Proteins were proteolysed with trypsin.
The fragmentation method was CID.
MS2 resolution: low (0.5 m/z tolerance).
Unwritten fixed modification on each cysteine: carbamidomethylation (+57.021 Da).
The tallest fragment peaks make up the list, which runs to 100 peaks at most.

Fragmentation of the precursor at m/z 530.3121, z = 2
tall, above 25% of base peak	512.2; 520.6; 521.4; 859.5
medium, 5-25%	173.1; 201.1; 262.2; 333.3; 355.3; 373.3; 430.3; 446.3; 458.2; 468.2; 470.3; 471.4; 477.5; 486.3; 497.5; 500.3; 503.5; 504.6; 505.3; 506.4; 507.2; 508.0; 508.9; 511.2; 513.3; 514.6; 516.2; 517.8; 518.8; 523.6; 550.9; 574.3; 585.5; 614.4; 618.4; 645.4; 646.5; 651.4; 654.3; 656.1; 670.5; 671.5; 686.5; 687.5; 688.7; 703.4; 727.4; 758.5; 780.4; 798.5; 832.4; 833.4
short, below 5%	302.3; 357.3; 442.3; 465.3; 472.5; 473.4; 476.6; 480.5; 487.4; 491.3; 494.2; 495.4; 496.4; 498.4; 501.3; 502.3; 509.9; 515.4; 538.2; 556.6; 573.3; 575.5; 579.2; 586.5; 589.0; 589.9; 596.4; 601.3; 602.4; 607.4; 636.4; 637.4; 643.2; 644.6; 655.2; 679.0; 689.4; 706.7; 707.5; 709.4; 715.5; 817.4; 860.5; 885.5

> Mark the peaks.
{"262.2": "y2 +SR", "333.3": "y3 +A", "446.3": "y4 +L", "574.3": "y5 +Q", "687.5": "y6 +L", "758.5": "y7 +A", "859.5": "y8 +T", "430.3": "y8²⁺", "201.1": "b2 +TV", "302.3": "b3 +T", "373.3": "b4 +A", "486.3": "b5 +L", "614.4": "b6 +Q", "727.4": "b7 +L", "798.5": "b8 +A", "885.5": "b9 +S", "355.3": "b4-H2O", "596.4": "b6-H2O", "709.4": "b7-H2O", "780.4": "b8-H2O", "521.4": "prec-H2O²⁺", "575.5": "y5 M+1", "860.5": "y8 M+1"}

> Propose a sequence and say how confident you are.
TVTALQLASR
Match confidence: very strong, 99%
Close rivals: -